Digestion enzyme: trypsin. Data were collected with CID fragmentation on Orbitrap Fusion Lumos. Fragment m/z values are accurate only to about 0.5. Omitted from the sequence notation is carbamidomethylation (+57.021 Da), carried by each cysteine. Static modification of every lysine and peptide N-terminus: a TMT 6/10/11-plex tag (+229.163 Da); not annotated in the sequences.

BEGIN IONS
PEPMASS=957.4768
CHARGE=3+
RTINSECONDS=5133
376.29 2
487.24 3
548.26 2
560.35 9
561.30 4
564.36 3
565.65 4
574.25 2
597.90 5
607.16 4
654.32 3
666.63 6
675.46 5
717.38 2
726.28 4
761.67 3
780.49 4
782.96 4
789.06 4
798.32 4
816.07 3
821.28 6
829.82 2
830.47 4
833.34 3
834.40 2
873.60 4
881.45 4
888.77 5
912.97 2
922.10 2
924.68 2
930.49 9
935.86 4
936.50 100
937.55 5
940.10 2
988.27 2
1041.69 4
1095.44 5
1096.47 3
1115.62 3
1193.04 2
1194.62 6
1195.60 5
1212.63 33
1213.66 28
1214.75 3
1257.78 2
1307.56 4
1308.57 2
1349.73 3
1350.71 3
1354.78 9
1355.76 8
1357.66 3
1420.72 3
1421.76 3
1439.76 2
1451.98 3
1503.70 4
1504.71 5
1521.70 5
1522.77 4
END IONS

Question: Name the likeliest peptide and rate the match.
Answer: {"GAESSGDM(+15.99)DVLLTHPSFTSESTK": "99%"}

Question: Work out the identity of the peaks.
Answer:
| m/z | ion |
|---|---|
| 376.29 | y(1) |
| 487.24 | b(3) |
| 564.36 | y(3) |
| 574.25 | b(4) |
| 654.32 | b(11)²⁺ |
| 780.49 | y(5) |
| 833.34 | b(7) |
| 881.45 | y(6) |
| 1095.44 | b(9) |
| 1096.47 | b(9) iso1 |
| 1115.62 | y(8) |
| 1212.63 | y(9) |
| 1213.66 | y(9) iso1 |
| 1307.56 | b(11) |
| 1308.57 | b(11) iso1 |
| 1349.73 | y(10) |
| 1350.71 | y(10) iso1 |
| 1420.72 | b(12) |
| 1421.76 | b(12) iso1 |
| 1503.70 | b(13)-H2O |
| 1521.70 | b(13) |
| 1522.77 | b(13) iso1 |

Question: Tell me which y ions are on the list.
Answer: y1, y3, y5, y6, y8, y9 and y10.